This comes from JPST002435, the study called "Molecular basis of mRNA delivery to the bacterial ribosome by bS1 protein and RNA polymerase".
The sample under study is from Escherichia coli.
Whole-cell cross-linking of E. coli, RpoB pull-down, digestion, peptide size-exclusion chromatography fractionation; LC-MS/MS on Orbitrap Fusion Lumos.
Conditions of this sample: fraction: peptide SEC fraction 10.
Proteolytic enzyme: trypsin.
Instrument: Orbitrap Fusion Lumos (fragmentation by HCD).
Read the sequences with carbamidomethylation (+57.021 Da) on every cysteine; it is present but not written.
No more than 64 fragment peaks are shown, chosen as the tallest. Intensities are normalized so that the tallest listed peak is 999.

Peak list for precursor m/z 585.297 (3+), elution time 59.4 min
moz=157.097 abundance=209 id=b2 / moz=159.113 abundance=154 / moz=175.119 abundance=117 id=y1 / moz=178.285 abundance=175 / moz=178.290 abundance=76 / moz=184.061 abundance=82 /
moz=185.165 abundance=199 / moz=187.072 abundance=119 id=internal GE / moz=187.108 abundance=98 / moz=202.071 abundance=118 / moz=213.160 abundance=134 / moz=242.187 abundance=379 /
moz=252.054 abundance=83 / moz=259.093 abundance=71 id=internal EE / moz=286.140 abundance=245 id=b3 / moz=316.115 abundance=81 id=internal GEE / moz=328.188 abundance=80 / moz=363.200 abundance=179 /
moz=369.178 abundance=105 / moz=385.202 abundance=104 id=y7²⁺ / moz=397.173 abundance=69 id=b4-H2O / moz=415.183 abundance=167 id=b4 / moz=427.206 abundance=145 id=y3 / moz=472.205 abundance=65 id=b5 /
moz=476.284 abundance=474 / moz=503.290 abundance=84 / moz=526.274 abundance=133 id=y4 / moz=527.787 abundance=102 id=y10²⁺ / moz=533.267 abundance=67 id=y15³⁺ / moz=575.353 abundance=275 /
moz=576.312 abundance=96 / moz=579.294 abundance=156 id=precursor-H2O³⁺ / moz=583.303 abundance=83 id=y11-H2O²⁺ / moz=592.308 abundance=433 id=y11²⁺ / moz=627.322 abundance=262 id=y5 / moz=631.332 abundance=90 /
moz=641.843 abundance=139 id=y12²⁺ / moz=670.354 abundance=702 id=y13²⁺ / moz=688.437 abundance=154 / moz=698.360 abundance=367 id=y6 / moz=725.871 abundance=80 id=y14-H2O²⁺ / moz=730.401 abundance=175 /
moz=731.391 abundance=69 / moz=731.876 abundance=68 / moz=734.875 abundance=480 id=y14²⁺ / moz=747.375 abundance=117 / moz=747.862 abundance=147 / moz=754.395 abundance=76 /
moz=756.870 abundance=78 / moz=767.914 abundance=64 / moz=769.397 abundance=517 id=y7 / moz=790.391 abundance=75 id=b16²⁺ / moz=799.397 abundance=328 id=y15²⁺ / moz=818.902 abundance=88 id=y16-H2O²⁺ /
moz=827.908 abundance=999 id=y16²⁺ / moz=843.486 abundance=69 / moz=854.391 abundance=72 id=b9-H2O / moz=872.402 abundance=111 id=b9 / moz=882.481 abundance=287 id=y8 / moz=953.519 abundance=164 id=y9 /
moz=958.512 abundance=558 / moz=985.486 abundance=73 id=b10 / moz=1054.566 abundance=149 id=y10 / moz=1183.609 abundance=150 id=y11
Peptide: VGEEGVETALAATVHDR
Assignment confidence: 0.99
PTMs: none
Protein match: Histidine biosynthesis bifunctional protein HisIE (hisI, Q9S5G3)
Neutral mass: 1752.869 Da
Order not shown by the fragments: H15-D16